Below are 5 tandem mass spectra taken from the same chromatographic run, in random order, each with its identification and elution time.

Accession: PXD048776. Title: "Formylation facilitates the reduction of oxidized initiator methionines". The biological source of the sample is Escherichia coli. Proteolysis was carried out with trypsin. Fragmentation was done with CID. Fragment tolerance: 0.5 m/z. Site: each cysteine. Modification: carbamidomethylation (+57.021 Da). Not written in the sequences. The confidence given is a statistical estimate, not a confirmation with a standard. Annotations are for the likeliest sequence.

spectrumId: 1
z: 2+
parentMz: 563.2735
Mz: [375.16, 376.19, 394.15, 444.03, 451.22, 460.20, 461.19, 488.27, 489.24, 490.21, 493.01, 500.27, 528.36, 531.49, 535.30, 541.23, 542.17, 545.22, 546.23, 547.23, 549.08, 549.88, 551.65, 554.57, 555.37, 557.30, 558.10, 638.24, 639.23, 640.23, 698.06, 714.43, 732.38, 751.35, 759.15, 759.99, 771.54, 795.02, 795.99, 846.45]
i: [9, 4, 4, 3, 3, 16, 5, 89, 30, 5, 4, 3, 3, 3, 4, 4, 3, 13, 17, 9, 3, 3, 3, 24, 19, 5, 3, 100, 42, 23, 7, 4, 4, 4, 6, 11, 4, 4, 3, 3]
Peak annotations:
394.15	y3
541.23	y4
638.24	y5
751.35	y6
375.16	b3
488.27	b4
732.38	b6
846.45	b7
714.43	b6-H2O
557.30	a5
554.57	prec-H2O 2+
489.24	b4 isotope
639.23	y5 isotope
Match: LFNLPFNM(ox)N
Estimated probability: 99%
Retention time: 92.7 min

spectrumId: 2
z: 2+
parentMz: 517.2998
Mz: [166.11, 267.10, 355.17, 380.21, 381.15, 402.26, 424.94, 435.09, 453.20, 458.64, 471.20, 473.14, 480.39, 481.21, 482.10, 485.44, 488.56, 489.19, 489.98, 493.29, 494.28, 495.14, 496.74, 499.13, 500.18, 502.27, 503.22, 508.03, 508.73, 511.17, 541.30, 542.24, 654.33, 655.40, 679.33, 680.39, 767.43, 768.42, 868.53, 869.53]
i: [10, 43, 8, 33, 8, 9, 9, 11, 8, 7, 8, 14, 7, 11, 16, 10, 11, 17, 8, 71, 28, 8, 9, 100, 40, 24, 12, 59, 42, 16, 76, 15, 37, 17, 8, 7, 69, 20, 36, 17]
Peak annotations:
166.11	y1
267.10	y2
380.21	y3
493.29	y4
679.33	y6
355.17	b4
541.30	b6
654.33	b7
767.43	b8
868.53	b9
508.03	prec-H2O 2+
381.15	y3 isotope
494.28	y4 isotope
542.24	b6 isotope
655.40	b7 isotope
768.42	b8 isotope
869.53	b9 isotope
Match: LAGIGELITF
Estimated probability: 99%
Retention time: 112.0 min

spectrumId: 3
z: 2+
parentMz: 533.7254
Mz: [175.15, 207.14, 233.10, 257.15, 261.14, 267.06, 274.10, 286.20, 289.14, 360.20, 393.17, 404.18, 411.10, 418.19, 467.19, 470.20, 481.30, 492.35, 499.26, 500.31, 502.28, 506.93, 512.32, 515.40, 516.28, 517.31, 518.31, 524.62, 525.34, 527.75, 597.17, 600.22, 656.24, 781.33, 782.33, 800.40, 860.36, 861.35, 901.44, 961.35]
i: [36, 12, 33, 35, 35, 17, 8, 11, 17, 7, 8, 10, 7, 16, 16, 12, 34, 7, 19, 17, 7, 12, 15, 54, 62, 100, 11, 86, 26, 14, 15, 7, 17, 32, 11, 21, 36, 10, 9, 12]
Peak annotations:
207.14	y2
411.10	y4
597.17	y6
781.33	y8
286.20	b3
470.20	b5
656.24	b7
860.36	b9
961.35	b10
393.17	y4-H2O
524.62	prec-H2O 2+
782.33	y8 isotope
861.35	b9 isotope
Match: NGNPSGEGFTS
Estimated probability: 99%
Retention time: 31.5 min

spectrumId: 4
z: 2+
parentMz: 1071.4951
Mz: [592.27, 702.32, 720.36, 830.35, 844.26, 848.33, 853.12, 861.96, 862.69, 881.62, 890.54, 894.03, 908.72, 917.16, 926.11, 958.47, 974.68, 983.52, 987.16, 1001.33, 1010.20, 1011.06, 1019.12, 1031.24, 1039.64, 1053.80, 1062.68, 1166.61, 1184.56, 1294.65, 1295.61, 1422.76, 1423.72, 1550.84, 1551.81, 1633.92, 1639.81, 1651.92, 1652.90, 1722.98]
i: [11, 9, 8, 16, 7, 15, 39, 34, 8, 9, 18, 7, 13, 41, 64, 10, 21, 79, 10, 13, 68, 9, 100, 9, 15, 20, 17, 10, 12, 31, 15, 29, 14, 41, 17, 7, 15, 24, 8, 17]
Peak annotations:
592.27	y7
720.36	y8
848.33	y9
1184.56	y12
1639.81	y16
702.32	b6
958.47	b8
1166.61	b10
1294.65	b11
1422.76	b12
1550.84	b13
1651.92	b14
1722.98	b15
861.96	b15 2+
890.54	b16 2+
926.11	b17 2+
983.52	b18 2+
1019.12	b19 2+
1633.92	b14-H2O
830.35	b7 or y9-H2O
1062.68	prec-H2O 2+
1295.61	b11 isotope
1423.72	b12 isotope
1551.81	b13 isotope
1652.90	b14 isotope
Match: LM(ox)EIAQQQHAQQQTAGADAS
Estimated probability: 99%
Retention time: 27.7 min

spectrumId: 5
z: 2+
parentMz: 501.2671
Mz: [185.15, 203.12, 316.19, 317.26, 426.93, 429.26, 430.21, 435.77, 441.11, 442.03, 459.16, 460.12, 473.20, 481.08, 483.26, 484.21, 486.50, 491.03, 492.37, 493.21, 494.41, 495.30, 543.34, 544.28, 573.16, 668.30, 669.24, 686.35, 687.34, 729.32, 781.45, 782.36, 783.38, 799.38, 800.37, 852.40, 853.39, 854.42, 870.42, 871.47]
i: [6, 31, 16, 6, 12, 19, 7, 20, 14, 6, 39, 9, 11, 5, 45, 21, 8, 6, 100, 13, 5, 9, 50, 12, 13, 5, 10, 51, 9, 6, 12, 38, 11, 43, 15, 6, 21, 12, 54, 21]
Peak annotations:
203.12	y2
316.19	y3
429.26	y4
543.34	y5
729.32	y7
459.16	b5
573.16	b6
686.35	b7
799.38	b8
870.42	b9
185.15	y2-H2O
441.11	b5-H2O
668.30	b7-H2O
669.24	b7-NH3
781.45	b8-H2O
782.36	b8-NH3
852.40	b9-H2O
853.39	b9-NH3
492.37	prec-H2O 2+
430.21	y4 isotope
442.03	b5-H2O isotope
460.12	b5 isotope
544.28	y5 isotope
687.34	b7 isotope
783.38	b8-NH3 isotope
800.37	b8 isotope
854.42	b9-NH3 isotope
871.47	b9 isotope
Match: GNTGENLLAL
Estimated probability: 99%
Retention time: 81.0 min